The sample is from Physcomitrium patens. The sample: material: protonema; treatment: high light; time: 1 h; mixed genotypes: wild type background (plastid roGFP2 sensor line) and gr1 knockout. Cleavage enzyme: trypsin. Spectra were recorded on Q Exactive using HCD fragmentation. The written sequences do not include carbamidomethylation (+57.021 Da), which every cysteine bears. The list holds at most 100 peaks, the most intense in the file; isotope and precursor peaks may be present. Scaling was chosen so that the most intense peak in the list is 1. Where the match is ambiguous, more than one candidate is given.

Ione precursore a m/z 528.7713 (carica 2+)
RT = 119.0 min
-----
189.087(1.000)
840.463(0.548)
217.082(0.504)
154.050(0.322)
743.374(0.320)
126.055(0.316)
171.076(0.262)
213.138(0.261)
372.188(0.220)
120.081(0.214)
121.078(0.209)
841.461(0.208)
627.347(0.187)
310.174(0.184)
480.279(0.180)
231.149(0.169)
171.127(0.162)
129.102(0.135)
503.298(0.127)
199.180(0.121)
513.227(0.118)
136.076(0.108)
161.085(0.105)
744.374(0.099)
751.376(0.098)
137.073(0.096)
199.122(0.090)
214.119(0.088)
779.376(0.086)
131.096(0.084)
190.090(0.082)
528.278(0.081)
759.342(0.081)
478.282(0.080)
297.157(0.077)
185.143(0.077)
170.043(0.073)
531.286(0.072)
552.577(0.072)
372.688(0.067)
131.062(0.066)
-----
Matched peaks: 310.174 [y2 +YK] | 480.279 [y4 +GL] | 627.347 [y5 +F] | 840.463 [y8 +GGV] | 217.082 [b2 +SE] | 129.102 [y1-H2O] | 189.087 [a2] | 214.119 [int GGV] | 120.081 [imm(F)] | 136.076 [imm(Y)] | 190.090 [a2 13C] | 841.461 [y8 13C]
Candidates:
  SEGGVFGLYK: 90%
Modified residues: none; Calculated monoisotopic mass: 1055.5288 Da; Precursor mass error: -0.7 ppm; Explained intensity: 46%; Organism: Physcomitrium patens; Neutral mass: 1055.528 Da; Order taken from the database: S1-E2, G3-V5, G7-L8, Y9-K10